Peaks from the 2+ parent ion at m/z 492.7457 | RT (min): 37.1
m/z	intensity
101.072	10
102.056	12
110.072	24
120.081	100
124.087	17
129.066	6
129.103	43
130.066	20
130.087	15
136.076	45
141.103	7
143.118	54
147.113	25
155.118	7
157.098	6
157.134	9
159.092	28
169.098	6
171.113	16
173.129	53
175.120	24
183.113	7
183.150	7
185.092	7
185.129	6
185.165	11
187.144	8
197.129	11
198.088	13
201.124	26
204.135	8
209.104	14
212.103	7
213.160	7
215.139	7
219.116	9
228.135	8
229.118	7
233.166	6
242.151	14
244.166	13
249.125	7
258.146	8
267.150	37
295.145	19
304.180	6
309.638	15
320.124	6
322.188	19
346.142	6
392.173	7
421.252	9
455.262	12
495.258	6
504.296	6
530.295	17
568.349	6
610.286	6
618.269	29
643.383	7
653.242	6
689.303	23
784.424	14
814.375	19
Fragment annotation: 147.113 [y1] | 204.135 [y2] | 495.258 [y4] | 610.286 [y5] | 814.375 [y7] | 171.113 [b2] | 228.135 [b3] | 129.103 [y1-H2O] | 130.087 [y1-NH3] | 143.118 [a2] | 320.124 [internal GFD] | 101.072 [imm Q] | 120.081 [imm F] | 136.076 [imm Y]
Best candidate: AVGFDYQGK, probability 85%; another sequence or form, probability 15%
Mods: none; Precursor error: +5.7 ppm; Share of listed intensity explained: 36%; Bonds covered: 6 of 8; Source protein: Src substrate cortactin (CTTN, Q14247); Position in protein: 173-181; Species: Homo sapiens; Cleavage: one end was not made by the enzyme

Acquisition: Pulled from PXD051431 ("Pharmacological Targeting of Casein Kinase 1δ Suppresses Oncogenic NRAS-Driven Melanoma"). This one is from Homo sapiens. Recorded for this sample: strain: SK-MEL-103; material: cells; treatment: bait: FLAG-S-NRAS Q61R; extract: tandem affinity purification (anti-FLAG then S-protein). Cleaved with trypsin. The fragmentation method was HCD, and the measurements were made on Q Exactive.